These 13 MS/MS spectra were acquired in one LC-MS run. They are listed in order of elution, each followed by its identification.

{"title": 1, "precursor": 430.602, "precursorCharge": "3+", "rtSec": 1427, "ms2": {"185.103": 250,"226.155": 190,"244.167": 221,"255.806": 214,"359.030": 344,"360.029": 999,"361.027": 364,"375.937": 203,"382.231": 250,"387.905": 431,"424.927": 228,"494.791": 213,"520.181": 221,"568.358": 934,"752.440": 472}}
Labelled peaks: y2 = 244.167; y5 = 568.358; y7 = 752.440; y10^3+ = 387.905; y2-H2O = 226.155; y9-NH3^2+ = 494.791; prec-NH3^3+ = 424.927
First choice: KRPRPSPARPK, probability 90%
PTMs: none
Cleavages seen: 4 of 10
Stretches of unproven order: R2-R4, P5-S6, P7-R9, P10-K11

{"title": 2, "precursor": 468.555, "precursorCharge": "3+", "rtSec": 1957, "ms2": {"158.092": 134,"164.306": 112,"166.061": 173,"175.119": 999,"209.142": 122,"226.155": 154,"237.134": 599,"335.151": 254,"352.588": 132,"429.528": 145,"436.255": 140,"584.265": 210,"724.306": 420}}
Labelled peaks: y1 = 175.119; y2 = 335.151; y5 = 724.306; y9^2+ = 584.265; b2 = 237.134; y1-NH3 = 158.092; a2 = 209.142
First choice: VHTGERPYEC[Carbamidomethyl]R, probability 90%
PTMs: carbamidomethylation on C10
Cleavages seen: 4 of 10
Stretches of unproven order: V1-H2, T3-R6, P7-E9

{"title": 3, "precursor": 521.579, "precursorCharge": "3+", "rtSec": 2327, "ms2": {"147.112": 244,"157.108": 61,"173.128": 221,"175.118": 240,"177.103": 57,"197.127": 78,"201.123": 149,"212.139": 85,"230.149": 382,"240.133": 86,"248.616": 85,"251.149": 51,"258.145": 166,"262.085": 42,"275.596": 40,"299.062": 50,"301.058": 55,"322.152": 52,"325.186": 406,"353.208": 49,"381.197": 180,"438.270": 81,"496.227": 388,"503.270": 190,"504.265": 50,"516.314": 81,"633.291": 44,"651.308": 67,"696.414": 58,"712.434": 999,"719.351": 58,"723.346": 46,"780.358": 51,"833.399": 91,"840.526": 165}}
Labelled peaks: y1 = 147.112; y6 = 719.351; y7 = 833.399; b3 = 381.197; b4 = 496.227; b4^2+ = 248.616; b5^2+ = 322.152; y2-H2O = 258.145; a3 = 353.208
First choice: RSHDFSNSENLEK, probability 99%
PTMs: none
Cleavages seen: 6 of 12
Stretches of unproven order: R1-H3, S8-E12

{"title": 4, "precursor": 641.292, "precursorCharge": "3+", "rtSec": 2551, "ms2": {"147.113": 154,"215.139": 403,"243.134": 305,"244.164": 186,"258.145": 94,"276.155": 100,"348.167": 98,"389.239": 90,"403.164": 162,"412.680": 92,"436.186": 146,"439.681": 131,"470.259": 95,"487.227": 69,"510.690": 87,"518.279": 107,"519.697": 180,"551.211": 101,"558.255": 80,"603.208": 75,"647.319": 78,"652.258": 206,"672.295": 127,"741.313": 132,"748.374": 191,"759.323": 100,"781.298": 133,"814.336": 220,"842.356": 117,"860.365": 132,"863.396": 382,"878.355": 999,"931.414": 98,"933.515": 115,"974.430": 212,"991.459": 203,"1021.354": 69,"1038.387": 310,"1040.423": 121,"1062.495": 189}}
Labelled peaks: y1 = 147.113; y2 = 276.155; y3 = 389.239; y4 = 518.279; y5 = 647.319; y6 = 748.374; y7 = 863.396; y8 = 991.459; y9 = 1062.495; b5 = 558.255; b6 = 672.295; b7 = 759.323; b8 = 860.365; b9 = 931.414; y2-H2O = 258.145; y8-NH3 = 974.430; y8-H2O^2+ = 487.227; b7-H2O = 741.313; b8-H2O = 842.356
First choice: KQGEDNSTAQDTEELEK, probability 99%
PTMs: none
Cleavages seen: 12 of 16
Stretches of unproven order: K1-D5

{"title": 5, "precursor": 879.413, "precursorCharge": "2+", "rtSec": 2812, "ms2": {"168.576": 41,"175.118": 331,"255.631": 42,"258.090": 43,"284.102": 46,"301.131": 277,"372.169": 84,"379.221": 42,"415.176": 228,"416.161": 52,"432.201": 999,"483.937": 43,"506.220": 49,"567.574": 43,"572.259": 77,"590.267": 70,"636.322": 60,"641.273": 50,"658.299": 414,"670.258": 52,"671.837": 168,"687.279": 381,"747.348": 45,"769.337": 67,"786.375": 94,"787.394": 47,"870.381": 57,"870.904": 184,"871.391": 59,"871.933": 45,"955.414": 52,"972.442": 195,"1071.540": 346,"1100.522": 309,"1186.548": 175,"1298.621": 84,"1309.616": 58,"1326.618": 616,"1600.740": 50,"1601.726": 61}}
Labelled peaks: y1 = 175.118; y3 = 432.201; y5 = 658.299; y8 = 1071.540; y9 = 1186.548; y10^2+ = 671.837; b2 = 301.131; b3 = 416.161; b4 = 572.259; b5 = 687.279; b7 = 972.442; b8 = 1100.522; b10 = 1326.618; y3-NH3 = 415.176; y5-NH3 = 641.273; b5-NH3 = 670.258; b6-NH3 = 769.337; b7-NH3 = 955.414; b10-NH3 = 1309.616; a10 = 1298.621; prec-NH3^2+ = 870.904; int. PC[Carbamidomethyl] = 258.090
First choice: YHDRDVWKPEPC[Carbamidomethyl]R, probability 99%
PTMs: carbamidomethylation on C12
Cleavages seen: 8 of 12
Stretches of unproven order: Y1-H2, V6-W7, P9-E10, P11-C12

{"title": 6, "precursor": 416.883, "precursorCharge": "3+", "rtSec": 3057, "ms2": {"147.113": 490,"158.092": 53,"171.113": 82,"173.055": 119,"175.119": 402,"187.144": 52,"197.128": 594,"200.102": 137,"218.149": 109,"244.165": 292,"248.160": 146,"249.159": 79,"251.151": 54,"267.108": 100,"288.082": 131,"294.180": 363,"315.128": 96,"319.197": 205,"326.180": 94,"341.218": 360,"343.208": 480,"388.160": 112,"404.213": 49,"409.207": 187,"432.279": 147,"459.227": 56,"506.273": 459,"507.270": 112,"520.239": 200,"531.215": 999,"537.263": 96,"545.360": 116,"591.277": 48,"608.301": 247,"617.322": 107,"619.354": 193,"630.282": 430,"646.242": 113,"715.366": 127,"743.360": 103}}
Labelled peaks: y1 = 175.119; y3 = 343.208; y4 = 506.273; y5 = 619.354; b5 = 531.215; b6 = 630.282; b7 = 743.360; y1-NH3 = 158.092; y3-NH3 = 326.180
First choice: RDGSDVIYPAR, probability 99%
PTMs: none
Cleavages seen: 5 of 10
Stretches of unproven order: R1-D5, P9-A10

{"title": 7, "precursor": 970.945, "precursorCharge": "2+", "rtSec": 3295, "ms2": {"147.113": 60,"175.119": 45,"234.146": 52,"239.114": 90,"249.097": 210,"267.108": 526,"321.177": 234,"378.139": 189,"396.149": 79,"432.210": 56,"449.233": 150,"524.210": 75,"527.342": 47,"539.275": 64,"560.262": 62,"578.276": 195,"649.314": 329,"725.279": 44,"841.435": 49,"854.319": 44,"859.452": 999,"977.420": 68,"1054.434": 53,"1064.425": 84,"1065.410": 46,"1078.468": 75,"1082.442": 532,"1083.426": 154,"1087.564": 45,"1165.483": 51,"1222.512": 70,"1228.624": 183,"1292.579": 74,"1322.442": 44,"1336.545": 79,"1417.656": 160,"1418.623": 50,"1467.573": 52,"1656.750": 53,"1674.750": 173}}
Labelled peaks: y1 = 147.113; y2 = 234.146; y3 = 321.177; y4 = 449.233; y5 = 578.276; y6 = 649.314; y8 = 859.452; y10 = 1087.564; y13 = 1417.656; y15 = 1674.750; b2 = 267.108; b3 = 396.149; b4 = 524.210; b6 = 725.279; b7 = 854.319; b9 = 1082.442; b11 = 1292.579; y4-NH3 = 432.210; y5-H2O = 560.262; y8-H2O = 841.435; y15-H2O = 1656.750; b2-H2O = 249.097; b3-H2O = 378.139; b9-H2O = 1064.425; b9-NH3 = 1065.410; a2 = 239.114
First choice: HEEQSNEDIPIAEQSSK, probability 99%
PTMs: none
Cleavages seen: 12 of 16
Stretches of unproven order: H1-E2, S5-N6, D8-I9, P10-I11

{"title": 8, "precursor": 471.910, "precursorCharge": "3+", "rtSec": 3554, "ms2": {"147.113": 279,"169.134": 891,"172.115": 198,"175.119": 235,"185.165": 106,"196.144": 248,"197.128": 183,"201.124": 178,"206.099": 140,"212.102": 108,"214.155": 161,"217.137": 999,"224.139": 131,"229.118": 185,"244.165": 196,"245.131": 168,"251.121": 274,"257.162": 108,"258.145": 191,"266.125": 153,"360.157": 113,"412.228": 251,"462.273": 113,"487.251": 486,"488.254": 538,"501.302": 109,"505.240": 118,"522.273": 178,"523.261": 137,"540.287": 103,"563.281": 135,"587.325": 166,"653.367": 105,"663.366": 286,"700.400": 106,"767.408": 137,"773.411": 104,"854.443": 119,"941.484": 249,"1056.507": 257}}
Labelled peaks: y1 = 147.113; y3 = 412.228; y4 = 540.287; y5 = 653.367; y6 = 767.408; y7 = 854.443; y8 = 941.484; y9 = 1056.507; b2 = 245.131; y2-H2O = 257.162; y2-NH3 = 258.145; y4-H2O = 522.273; y4-NH3 = 523.261; a2 = 217.137; int. MLD = 360.157
First choice: IMLDSSNLQHQK, probability 99%
PTMs: none
Cleavages seen: 9 of 11
Stretches of unproven order: I1-M2, H10-Q11

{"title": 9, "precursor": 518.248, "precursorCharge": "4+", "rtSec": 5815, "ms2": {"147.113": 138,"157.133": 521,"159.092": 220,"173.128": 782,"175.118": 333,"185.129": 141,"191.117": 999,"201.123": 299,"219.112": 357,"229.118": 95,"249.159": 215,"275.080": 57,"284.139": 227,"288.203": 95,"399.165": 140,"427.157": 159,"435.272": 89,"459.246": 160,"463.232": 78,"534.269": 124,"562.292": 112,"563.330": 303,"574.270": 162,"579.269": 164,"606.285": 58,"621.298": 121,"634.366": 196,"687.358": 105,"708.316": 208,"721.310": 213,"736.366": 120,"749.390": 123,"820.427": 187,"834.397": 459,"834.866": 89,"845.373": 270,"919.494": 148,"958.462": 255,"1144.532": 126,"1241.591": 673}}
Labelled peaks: y1 = 175.118; y2 = 288.203; y4 = 579.269; y5 = 708.316; y6 = 845.373; y7 = 958.462; y8 = 1144.532; y9 = 1241.591; y9^2+ = 621.298; b2 = 219.112; a2 = 191.117; int. AI-CO = 157.133; int. AI = 185.129; int. ID-CO = 201.123; int. ID = 229.118; int. PW = 284.139; int. DSSH = 427.157; immonium W = 159.092
First choice: AFAIDSSHPWLHEC[Carbamidomethyl]MIR, probability 99%
PTMs: carbamidomethylation on C14
Cleavages seen: 9 of 16
Stretches of unproven order: A1-F2, A3-H8, C14-M15

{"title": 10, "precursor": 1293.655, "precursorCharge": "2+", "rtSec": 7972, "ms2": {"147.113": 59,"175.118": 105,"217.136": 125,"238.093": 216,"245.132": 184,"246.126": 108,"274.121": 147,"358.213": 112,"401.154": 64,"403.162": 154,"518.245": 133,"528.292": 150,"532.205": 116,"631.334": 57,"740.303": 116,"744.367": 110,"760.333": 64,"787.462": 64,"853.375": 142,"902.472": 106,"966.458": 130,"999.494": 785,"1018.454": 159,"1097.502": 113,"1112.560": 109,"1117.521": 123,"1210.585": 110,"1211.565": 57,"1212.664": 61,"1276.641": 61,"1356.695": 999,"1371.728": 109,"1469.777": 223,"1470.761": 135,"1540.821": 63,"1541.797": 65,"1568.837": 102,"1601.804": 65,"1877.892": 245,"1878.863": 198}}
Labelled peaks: y1 = 147.113; y4 = 528.292; y6 = 744.367; y9 = 999.494; y10 = 1112.560; y12 = 1356.695; y13 = 1469.777; y14 = 1568.837; b2 = 245.132; b3 = 358.213; b4 = 518.245; b5 = 631.334; b8 = 1018.454; b9 = 1117.521; a2 = 217.136; int. IC[Carbamidomethyl]-CO = 246.126; int. IC[Carbamidomethyl] = 274.121; int. C[Carbamidomethyl]LE = 403.162; int. C[Carbamidomethyl]LEE = 532.205
First choice: MIIC[Carbamidomethyl]LEEEVLPFIPSASEHMLK, probability 99%
PTMs: carbamidomethylation on C4
Cleavages seen: 12 of 21
Stretches of unproven order: M1-I2, P11-F12, P14-A16, S17-E18, H19-L21

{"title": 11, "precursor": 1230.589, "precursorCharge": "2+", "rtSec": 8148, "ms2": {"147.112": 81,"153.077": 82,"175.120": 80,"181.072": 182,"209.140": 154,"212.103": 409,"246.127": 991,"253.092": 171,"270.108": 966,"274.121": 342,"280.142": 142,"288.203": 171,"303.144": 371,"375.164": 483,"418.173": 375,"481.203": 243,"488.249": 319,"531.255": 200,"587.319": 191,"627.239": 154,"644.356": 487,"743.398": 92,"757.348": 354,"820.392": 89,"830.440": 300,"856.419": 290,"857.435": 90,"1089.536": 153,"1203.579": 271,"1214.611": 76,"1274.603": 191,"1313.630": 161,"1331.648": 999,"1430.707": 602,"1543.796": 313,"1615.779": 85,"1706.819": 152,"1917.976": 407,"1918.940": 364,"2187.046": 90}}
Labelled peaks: y2 = 303.144; y3 = 418.173; y4 = 531.255; y6 = 743.398; y7 = 830.440; y9 = 1089.536; y10 = 1203.579; y11 = 1274.603; y12 = 1331.648; y13 = 1430.707; y14 = 1543.796; y20 = 2187.046; b2 = 274.121; y12-H2O = 1313.630; a2 = 246.127; int. PN = 212.103; int. DH = 253.092; int. PGD = 270.108; int. PNY = 375.164; int. PGDPN = 481.203; int. PNYL = 488.249; int. PNYLV = 587.319
First choice: C[Carbamidomethyl]LPGDPNYLVGANC[Carbamidomethyl]VSVLIDHF, probability 99%
PTMs: carbamidomethylation on C1 and carbamidomethylation on C14
Cleavages seen: 12 of 21
Stretches of unproven order: C1-L2, P3-Y8, C14-V15, V17-L18, H21-F22

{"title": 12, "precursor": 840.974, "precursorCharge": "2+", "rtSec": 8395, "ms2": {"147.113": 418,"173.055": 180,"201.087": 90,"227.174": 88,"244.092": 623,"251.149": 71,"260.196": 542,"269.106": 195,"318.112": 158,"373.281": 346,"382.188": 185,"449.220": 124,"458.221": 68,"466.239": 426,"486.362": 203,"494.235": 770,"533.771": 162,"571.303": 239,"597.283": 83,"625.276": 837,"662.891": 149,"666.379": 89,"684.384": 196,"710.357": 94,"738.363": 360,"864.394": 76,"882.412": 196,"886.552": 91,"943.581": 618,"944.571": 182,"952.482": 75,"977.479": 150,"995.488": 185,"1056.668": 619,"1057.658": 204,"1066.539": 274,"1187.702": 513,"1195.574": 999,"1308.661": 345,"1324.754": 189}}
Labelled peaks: y1 = 147.113; y2 = 260.196; y3 = 373.281; y4 = 486.362; y8 = 886.552; y9 = 943.581; y10 = 1056.668; y11 = 1187.702; y12 = 1324.754; y12^2+ = 662.891; b2 = 173.055; b3 = 244.092; b5 = 494.235; b6 = 625.276; b7 = 738.363; b9 = 882.412; b10 = 995.488; b11 = 1066.539; b11^2+ = 533.771; b12 = 1195.574; b13 = 1308.661; b9-H2O = 864.394; b10-H2O = 977.479; a5 = 466.239; a6 = 597.283; int. AE = 201.087; int. IL = 227.174; int. LH = 251.149; int. HM = 269.106; int. LHM = 382.188
First choice: DGALHMIGSLAEILLK, probability 99%
PTMs: none
Cleavages seen: 14 of 15
Stretches of unproven order: D1-G2

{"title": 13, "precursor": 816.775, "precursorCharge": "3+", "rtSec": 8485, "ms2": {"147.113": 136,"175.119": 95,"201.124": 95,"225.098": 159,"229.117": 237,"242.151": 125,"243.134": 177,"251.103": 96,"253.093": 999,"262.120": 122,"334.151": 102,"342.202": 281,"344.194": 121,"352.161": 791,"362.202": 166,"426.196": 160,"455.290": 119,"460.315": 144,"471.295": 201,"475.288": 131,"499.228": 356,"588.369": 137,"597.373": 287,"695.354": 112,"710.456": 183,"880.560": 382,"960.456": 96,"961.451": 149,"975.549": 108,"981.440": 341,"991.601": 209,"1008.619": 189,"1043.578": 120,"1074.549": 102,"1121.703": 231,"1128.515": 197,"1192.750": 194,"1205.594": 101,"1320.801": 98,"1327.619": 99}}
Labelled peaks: y1 = 147.113; y4 = 460.315; y5 = 597.373; y6 = 710.456; y8 = 880.560; y9 = 1008.619; y10 = 1121.703; y11 = 1192.750; y12 = 1320.801; y18^2+ = 975.549; b2 = 253.093; b3 = 352.161; b4 = 499.228; b6 = 695.354; b9 = 981.440; b10 = 1128.515; b12 = 1327.619; y9-NH3 = 991.601; b3-H2O = 334.151; a2 = 225.098; int. SI = 201.124; int. LQ = 242.151; int. VFP = 344.194; int. PVND = 426.196
First choice: DHVFPVNDGFQALQGIIHSILK, probability 99%
PTMs: none
Cleavages seen: 14 of 21
Stretches of unproven order: D1-H2, P5-V6, N7-G9, G15-I16, S19-L21

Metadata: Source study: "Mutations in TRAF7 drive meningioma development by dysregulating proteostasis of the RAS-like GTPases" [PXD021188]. Sample species: Homo sapiens. The study asks how loss of the E3 ubiquitin ligase TRAF7, mutated in meningioma, rewires the proteome of primary meningeal cells. These shotgun proteome runs likely compare TRAF7 knockdown (shTRAF7) with GFP control knockdown (shGFP), in triplicate. Experimental condition: material: primary meningeal cells; extract: tryptic digest, total proteome. Peptides were produced with trypsin as the protease. The data come from Q Exactive HF.